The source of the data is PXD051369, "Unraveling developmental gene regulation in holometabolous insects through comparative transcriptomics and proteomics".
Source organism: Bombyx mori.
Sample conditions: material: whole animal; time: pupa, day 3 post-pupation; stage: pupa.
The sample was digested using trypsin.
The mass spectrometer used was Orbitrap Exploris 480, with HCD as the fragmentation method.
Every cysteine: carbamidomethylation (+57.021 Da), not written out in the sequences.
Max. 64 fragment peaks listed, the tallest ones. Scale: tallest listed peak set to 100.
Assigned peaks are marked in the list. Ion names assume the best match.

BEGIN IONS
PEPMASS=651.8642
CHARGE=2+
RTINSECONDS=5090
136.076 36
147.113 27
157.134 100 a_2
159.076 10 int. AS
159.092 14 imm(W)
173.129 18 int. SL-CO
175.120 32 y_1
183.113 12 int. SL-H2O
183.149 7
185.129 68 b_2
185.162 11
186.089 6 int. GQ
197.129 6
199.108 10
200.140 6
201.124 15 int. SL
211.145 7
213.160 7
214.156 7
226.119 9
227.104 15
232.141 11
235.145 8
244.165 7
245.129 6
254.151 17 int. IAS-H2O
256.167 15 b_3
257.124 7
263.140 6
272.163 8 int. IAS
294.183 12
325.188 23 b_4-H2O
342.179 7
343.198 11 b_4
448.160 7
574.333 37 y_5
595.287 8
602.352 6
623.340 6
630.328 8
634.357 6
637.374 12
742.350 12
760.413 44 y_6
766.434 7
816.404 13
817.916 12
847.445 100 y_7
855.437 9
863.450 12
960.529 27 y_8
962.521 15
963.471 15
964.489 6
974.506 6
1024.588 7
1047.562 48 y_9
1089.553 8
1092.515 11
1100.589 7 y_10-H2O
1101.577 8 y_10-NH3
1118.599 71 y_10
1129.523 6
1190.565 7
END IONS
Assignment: AIASLSWGQTIR, probability 0.99
Mods: none
Monoisotopic mass: 1301.7092 Da
Error: +3.6 ppm
Matched intensity: 63%
Backbone bonds with an ion: 7 of 11
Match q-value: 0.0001
Source protein: TraB domain-containing protein (A0A8R2C946)
Location: 248-259
Organism: Bombyx mori
Neutral mass: 1301.714 Da